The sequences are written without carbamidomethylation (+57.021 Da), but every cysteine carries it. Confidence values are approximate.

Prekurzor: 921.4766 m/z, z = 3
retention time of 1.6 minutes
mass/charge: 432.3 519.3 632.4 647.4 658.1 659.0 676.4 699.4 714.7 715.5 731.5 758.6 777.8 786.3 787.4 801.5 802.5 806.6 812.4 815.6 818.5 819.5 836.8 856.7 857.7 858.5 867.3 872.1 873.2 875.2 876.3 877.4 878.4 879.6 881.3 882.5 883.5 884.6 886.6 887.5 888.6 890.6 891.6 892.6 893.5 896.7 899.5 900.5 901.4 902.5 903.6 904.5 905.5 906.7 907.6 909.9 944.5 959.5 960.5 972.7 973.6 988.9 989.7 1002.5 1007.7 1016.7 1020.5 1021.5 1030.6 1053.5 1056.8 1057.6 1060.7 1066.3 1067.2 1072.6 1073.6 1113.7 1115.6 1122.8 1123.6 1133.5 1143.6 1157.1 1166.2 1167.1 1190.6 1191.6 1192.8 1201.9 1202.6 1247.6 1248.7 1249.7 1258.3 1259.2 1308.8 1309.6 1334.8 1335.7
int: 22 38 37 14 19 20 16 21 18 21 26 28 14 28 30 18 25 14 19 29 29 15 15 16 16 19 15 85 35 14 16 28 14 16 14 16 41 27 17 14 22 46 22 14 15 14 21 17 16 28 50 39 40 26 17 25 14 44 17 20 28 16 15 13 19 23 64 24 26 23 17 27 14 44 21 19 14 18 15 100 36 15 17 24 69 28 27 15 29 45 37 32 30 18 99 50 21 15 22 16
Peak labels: [(432.3, "y4"), (519.3, "y5"), (632.4, "y6"), (731.5, "y7"), (758.6, "b14²⁺"), (786.3, "b7"), (815.6, "b16²⁺"), (818.5, "y8"), (819.5, "y8 M+1"), (872.1, "b17²⁺"), (883.5, "b8"), (884.6, "b8 M+1"), (905.5, "y9"), (906.7, "y9 M+1"), (1016.7, "b20²⁺"), (1020.5, "y10"), (1021.5, "y10 M+1"), (1066.3, "b21²⁺"), (1115.6, "y11-H2O"), (1122.8, "b22²⁺"), (1166.2, "b23²⁺"), (1190.6, "y12"), (1191.6, "y12 M+1"), (1201.9, "b24²⁺"), (1202.6, "b11"), (1247.6, "y13"), (1248.7, "y13 M+1"), (1258.3, "b25²⁺"), (1308.8, "b26²⁺"), (1334.8, "y14"), (1335.7, "y14 M+1")]
Match: SHLM[+15.9949]SDVPYGVLLSGGLDSSVISAITK, high
Precursor mass error: -4.6 ppm
Share of listed intensity explained: 44%
Bond coverage: 17 of 26
Measured neutral mass: 2761.408 Da

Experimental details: The proteins were cleaved with trypsin. Tandem mass spectra were obtained on LTQ Orbitrap Velos. Fragment m/z values are accurate only to about 0.5.